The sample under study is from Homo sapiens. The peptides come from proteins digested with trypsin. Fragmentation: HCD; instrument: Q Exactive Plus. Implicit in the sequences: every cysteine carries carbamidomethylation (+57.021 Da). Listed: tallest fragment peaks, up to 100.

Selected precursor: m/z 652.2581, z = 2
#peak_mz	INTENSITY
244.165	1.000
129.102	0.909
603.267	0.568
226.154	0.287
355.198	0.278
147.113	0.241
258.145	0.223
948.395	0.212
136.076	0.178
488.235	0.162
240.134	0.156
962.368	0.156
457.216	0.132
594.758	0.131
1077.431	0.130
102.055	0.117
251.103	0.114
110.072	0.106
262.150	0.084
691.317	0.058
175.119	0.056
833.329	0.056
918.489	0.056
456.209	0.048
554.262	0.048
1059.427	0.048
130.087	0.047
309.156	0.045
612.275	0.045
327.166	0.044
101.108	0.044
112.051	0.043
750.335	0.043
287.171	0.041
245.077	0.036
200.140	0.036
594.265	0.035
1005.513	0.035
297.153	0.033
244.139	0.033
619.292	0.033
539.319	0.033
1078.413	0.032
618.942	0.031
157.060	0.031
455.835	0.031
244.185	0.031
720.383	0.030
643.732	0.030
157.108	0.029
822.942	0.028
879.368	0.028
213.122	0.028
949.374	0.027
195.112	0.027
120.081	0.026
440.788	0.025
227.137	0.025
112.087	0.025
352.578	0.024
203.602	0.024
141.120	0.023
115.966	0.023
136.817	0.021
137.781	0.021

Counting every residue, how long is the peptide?
Length: 10 residues.

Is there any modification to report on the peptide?
Yes. Mods: phosphorylation on S3.

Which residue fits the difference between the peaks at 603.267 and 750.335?
The gap is 147.068, which matches phenylalanine (F), residue mass 147.068.

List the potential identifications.
KES[Phospho]EFDDEPK, 0.99

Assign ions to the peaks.
- 101.11: a1+
- 102.06: E immonium
- 120.08: F immonium
- 129.10: y1-H2O+
- 130.09: y1-NH3+
- 147.11: y1+
- 226.15: y2-H2O+
- 227.14: y2-NH3+
- 240.13: b2-H2O+
- 244.17: y2+
- 245.08: int(DE)
- 258.15: b2+
- 327.17: b3-H3PO4+
- 355.20: y3-H2O+
- 456.21: b4-H3PO4+
- 488.24: y4+
- 603.27: y5+
- 750.34: y6+
- 833.33: b7-H3PO4+
- 879.37: y7+
- 948.40: y8-H3PO4+
- 962.37: b8-H3PO4+
- 1059.43: b9-H3PO4+
- 1077.43: y9-H3PO4+

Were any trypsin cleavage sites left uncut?
The peptide has 1, after K1.

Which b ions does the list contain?
b2.

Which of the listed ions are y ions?
y1, y2, y4, y5, y6 and y7.